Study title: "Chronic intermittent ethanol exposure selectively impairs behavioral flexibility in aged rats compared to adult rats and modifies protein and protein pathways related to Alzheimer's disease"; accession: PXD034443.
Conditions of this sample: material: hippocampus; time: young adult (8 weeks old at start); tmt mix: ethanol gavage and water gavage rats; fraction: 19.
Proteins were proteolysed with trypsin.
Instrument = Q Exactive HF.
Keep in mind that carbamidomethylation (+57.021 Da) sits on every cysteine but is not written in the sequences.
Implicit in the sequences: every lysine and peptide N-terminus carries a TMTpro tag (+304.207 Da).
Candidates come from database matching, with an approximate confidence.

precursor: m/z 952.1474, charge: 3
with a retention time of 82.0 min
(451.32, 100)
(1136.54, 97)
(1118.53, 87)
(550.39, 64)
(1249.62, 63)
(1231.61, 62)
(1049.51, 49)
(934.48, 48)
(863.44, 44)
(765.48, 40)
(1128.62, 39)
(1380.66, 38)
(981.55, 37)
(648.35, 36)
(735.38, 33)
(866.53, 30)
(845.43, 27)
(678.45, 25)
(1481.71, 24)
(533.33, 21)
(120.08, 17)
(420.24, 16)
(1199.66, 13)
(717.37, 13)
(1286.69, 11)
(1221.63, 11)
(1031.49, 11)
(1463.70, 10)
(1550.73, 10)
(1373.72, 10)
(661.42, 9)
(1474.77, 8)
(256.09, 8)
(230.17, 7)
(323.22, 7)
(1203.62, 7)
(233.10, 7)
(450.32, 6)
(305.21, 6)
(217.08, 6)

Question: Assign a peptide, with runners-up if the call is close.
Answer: {"DLN(+0.98)SQADSLMTSSAFDTSQVK": "very high"}

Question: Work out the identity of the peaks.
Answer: imm. F 120.08 | int DT 217.08 | int MT 233.10 | whole tag 305.21 | b(1) 420.24 | y(1) 451.32 | b(2) 533.33 | y(2) 550.39 | b(3) 648.35 | y(3)-NH3 661.42 | y(3) 678.45 | b(4)-H2O 717.37 | b(4) 735.38 | y(4) 765.48 | b(5)-H2O 845.43 | b(5) 863.44 | y(5) 866.53 | b(6) 934.48 | y(6) 981.55 | b(7)-H2O 1031.49 | b(7) 1049.51 | b(8)-H2O 1118.53 | y(7) 1128.62 | b(8) 1136.54 | y(8) 1199.66 | a(9) 1221.63 | b(9)-H2O 1231.61 | b(9) 1249.62 | y(9) 1286.69 | y(10) 1373.72 | b(10) 1380.66 | b(11)-H2O 1463.70 | y(11) 1474.77 | b(11) 1481.71 | b(12)-H2O 1550.73